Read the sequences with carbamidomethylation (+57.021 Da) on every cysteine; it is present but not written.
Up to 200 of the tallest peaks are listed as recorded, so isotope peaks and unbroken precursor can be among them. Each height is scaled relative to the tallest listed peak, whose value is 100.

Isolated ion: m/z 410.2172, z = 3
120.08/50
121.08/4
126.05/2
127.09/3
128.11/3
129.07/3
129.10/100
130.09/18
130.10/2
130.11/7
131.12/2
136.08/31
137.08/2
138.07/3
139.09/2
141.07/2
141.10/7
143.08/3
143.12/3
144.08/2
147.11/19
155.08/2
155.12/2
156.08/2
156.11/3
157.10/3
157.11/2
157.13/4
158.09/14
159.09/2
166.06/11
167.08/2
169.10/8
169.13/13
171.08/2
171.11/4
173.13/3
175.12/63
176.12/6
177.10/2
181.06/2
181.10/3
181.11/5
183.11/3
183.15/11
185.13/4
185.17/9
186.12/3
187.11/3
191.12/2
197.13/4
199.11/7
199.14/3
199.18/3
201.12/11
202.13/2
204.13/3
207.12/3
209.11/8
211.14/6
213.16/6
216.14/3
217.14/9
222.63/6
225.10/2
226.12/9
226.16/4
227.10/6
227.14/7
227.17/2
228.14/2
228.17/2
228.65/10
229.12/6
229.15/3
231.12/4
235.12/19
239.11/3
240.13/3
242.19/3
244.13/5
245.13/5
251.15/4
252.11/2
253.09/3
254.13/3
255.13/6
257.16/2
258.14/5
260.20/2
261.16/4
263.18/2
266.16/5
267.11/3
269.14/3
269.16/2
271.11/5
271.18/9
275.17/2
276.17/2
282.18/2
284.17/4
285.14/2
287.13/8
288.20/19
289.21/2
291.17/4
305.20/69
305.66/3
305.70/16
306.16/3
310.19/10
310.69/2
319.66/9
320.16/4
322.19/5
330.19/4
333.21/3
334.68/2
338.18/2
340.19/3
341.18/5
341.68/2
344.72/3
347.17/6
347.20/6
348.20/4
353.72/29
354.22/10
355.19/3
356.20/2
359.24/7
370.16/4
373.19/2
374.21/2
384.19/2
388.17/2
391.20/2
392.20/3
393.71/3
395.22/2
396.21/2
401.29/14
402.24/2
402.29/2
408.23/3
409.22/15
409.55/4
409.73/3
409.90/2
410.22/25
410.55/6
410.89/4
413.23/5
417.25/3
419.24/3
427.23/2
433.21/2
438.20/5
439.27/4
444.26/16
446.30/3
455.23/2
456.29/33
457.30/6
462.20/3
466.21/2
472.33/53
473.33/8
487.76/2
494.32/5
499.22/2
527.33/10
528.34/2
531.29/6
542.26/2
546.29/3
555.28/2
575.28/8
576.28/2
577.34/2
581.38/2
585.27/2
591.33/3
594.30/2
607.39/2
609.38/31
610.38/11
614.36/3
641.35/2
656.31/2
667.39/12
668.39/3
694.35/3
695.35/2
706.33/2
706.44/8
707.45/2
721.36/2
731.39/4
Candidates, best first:
- (+26)-IDDKGM(ox)APALR	good, 85%
Monoisotopic mass: 1227.6282 Da
Mass error: +1.3 ppm
Protein: Plasminogen activator inhibitor 1 (SERPINE1, P05121)
Residues: 89-99
Observed mass: 1227.630 Da
Order taken from the database: I1-D2
Ion assignments:
  157.11 y1-18
  158.09 y1-17
  175.12 y1
  176.12 y1 iso1
  227.14 a2
  228.65 y4(2+)
  229.15 y4(2+) iso1
  255.13 b2
  269.14 b5-18(2+)
  271.18 y2-17
  288.20 y2
  289.21 y2 iso1
  359.24 y3
  370.16 b3
  439.27 y4-17
  456.29 y4
  457.30 y4 iso1
  487.76 y9(2+)
  527.33 y5
  528.34 y5 iso1
  555.28 b5
  667.39 y7-64
  731.39 y7

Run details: Source organism: Homo sapiens. Recorded for this sample: strain: Panc-1; material: pancreatic ductal adenocarcinoma cells; treatment: pull-down with bait Flag-PAI-1; extract: anti-Flag immunoprecipitate. The digest was prepared with trypsin. Fragment spectra were generated by HCD and measured on Q Exactive Plus.